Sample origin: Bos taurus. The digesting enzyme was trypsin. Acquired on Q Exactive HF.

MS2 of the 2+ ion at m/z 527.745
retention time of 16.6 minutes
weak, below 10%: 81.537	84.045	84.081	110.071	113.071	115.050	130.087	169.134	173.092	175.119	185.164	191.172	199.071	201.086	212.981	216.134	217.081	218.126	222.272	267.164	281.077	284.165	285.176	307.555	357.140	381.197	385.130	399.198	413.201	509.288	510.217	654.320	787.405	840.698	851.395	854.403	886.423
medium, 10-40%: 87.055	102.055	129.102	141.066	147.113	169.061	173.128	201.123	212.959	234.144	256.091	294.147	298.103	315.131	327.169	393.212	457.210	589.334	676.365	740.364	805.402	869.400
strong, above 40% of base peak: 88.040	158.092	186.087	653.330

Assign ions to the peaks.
{"147.113": "y1 +K", "294.147": "y2 +M(+15.99)", "457.210": "y3 +Y", "653.330": "y5 +PV", "327.169": "y5++", "740.364": "y6 +S", "869.400": "y7 +E", "186.087": "b2 +NA", "315.131": "b3 +E", "129.102": "y1-H2O", "130.087": "y1-NH3", "393.212": "y3-CH4SO", "589.334": "y5-CH4SO", "676.365": "y6-CH4SO", "805.402": "y7-CH4SO", "851.395": "y7-H2O", "169.061": "b2-NH3", "298.103": "b3-NH3", "385.130": "b4-NH3", "87.055": "a1", "158.092": "a2", "173.092": "internal AE-CO", "199.071": "internal ES-H2O", "201.086": "internal AE", "217.081": "internal ES", "413.201": "internal ESPV", "84.045": "imm(E-H2O)", "84.081": "imm(K-NH3)", "102.055": "imm(E)"}

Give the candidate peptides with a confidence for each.
NAESPVYM(+15.99)K, 0.99

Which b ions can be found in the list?
b2 and b3.